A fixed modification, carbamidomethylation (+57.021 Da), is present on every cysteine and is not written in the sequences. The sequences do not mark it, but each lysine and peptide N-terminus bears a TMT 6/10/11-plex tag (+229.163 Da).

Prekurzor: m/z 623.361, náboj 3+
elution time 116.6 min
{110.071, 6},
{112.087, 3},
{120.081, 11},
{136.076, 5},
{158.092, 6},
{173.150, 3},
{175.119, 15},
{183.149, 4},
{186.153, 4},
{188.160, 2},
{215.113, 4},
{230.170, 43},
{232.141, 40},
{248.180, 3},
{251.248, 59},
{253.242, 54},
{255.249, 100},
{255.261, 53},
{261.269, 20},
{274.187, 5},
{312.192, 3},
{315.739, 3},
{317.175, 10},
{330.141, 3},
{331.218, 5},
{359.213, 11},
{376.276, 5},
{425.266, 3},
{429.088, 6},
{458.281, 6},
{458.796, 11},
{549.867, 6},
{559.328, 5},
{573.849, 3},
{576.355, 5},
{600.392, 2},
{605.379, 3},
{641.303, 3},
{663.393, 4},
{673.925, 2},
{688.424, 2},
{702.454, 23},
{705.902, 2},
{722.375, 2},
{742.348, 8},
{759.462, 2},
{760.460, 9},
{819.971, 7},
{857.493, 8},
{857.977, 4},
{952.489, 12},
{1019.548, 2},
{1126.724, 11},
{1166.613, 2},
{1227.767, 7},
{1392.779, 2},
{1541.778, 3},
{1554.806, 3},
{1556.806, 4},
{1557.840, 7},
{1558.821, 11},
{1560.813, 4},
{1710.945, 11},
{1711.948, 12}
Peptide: EVTKPITFFDGR (confidence 99%)
Mods: only the fixed ones
Elemental formula: C81[13C]8H140N18[15N]2O23
Calculated mass: 1867.0609 Da
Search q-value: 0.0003
Taxon: Cyprinodon variegatus
Interpreted peaks:
- 175.119: y1
- 232.141: y2
- 641.303: y5
- 742.348: y6
- 952.489: y8
- 705.902: y10++
- 359.213: b1
- 458.281: b2
- 559.328: b3
- 458.796: b4++
- 1126.724: b6
- 1227.767: b7
- 158.092: y1-NH3
- 215.113: y2-NH3
- 330.141: y3-NH3
- 1392.779: y10-H2O
- 605.379: b7-H2O++
- 331.218: a1
- 312.192: internal PIT
- 112.087: imm. R-NH3
- 120.081: imm. F
- 230.170: tag ion

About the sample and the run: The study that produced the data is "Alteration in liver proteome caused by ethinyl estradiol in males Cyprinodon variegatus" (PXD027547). The sample analysed here came from Cyprinodon variegatus. Recorded for this sample: run type: fraction series; material: liver; sex: male; TMT mix: 5 ethinyl estradiol 100 ng/L pools and 5 solvent control (DMSO) pools; time: 7 days exposure. Digestion enzyme: trypsin. Spectrometer: LTQ Orbitrap Elite.